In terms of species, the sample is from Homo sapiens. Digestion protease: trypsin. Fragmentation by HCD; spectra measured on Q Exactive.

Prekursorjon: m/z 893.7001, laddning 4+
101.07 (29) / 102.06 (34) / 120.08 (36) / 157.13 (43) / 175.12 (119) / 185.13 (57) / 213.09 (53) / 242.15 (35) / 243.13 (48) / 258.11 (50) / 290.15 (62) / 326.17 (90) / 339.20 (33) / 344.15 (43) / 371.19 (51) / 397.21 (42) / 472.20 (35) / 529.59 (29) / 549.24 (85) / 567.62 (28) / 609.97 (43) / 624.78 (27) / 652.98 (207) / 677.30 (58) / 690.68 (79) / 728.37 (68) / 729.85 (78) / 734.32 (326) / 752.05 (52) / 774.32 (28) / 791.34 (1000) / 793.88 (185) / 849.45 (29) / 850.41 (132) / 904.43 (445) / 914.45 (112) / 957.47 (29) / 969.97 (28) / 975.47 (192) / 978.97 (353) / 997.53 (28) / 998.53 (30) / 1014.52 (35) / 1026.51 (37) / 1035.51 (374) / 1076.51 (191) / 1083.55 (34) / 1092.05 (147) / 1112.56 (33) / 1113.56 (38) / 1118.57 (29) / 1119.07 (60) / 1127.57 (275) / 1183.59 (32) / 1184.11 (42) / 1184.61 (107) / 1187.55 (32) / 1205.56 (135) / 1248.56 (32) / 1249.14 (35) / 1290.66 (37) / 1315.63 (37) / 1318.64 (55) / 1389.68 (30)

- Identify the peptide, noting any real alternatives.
  MGATKEEREDTPIQLQELLALETALGGQC(cam)VDR (0.99)

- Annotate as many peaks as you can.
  {"immonium Q": 101.07, "immonium E": 102.06, "int LA-CO": 157.13, "y1+": 175.12, "int LA": 185.13, "int IQ": 242.15, "int EL": 243.13, "int QE": 258.11, "y2+": 290.15, "int PIQ": 339.20, "int LQE": 371.19, "b14+++": 529.59, "y4+": 549.24, "b16+++": 609.97, "b11++": 624.78, "b17+++": 652.98, "y5+": 677.30, "b18+++": 690.68, "b19+++": 728.37, "b13++": 729.85, "y6+": 734.32, "b20+++": 752.05, "y7-NH3+": 774.32, "y7+": 791.34, "b14++": 793.88, "b15++": 850.41, "y8+": 904.43, "b16++": 914.45, "b17-H2O++": 969.97, "y9+": 975.47, "b17++": 978.97, "b18-H2O++": 1026.51, "b18++": 1035.51, "y10+": 1076.51, "b19++": 1092.05, "b20-H2O++": 1118.57, "b20-NH3++": 1119.07, "b20++": 1127.57, "b21++": 1184.11, "b21++ isotope": 1184.61, "y11-H2O+": 1187.55, "y11+": 1205.56, "b11+": 1248.56, "y12+": 1318.64, "y13+": 1389.68}

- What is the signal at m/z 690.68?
  m/z 690.68 is due to b18+++, that is, the first 18 residues (MGATKEEREDTPIQLQEL), charge 3+.

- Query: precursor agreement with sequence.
  Compared with the calculated m/z (893.6987), the error amounts to +1.5 ppm.

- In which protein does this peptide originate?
  Telethonin (TCAP, O15273), residues 99 to 130.

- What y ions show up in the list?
  y1, y2, y4, y5, y6, y7, y8, y9, y10, y11, y12 and y13.